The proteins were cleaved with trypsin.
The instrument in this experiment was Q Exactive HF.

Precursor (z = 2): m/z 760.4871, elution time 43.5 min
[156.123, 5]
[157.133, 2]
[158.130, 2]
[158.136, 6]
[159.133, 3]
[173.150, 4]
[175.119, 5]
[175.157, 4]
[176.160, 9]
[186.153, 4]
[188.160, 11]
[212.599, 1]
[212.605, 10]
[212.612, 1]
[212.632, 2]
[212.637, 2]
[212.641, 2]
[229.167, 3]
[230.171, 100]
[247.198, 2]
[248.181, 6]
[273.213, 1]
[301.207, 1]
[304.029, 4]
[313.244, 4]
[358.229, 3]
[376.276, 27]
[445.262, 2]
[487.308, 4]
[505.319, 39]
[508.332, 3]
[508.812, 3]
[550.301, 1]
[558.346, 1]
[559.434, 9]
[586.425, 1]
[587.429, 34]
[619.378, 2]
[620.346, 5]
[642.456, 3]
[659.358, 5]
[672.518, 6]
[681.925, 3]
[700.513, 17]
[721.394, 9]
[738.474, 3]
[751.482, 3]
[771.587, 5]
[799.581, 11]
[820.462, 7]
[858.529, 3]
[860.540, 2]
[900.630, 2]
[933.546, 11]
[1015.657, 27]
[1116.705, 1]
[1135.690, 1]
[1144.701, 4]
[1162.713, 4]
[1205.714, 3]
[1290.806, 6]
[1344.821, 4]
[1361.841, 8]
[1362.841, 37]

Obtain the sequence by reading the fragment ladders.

A precursor at m/z 760.4871 with charge 2+ means a neutral mass of 1518.960 Da.

Here is the y series, read from the C-terminus and starting from water plus a proton (19.018):
y1 376.276: +357.258 = K(+229.16)
y2 505.319: +129.043 = E
y3 620.346: +115.027 = D
y4 721.394: +101.048 = T
y5 820.462: +99.068 = V
y6 933.546: +113.084 = L/I
Gap from the last y ion to MH+: 586.42 = K(+229.16) with the terminal +229.16

b series, reading in from the N-terminus, initial value a proton (1.007):
b1 587.429: +586.422 = K(+229.16) with the terminal +229.16
b2 700.513: +113.084 = L/I
b3 799.581: +99.068 = V
b4 900.630: +101.049 = T
b5 1015.657: +115.027 = D
b6 1144.701: +129.044 = E
Mass difference, last b ion to MH+ minus H2O: 357.26 = K(+229.16)

So the match is [TMT6plex]-K[TMT6plex]LVTDEK[TMT6plex], and its mass works out to 1518.959 Da. The ladders do not distinguish L from I.

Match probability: 99%
Peak identities:
y1 376.276
y2 505.319
y3 620.346
y4 721.394
y5 820.462
y6 933.546
b1 587.429
b2 700.513
b3 799.581
b4 900.630
b5 1015.657
b5++ 508.332
b6 1144.701
y2-H2O 487.308
a1 559.434
a2 672.518
a3 771.587
a6 1116.705
p-H2O++ 751.482
whole tag 230.171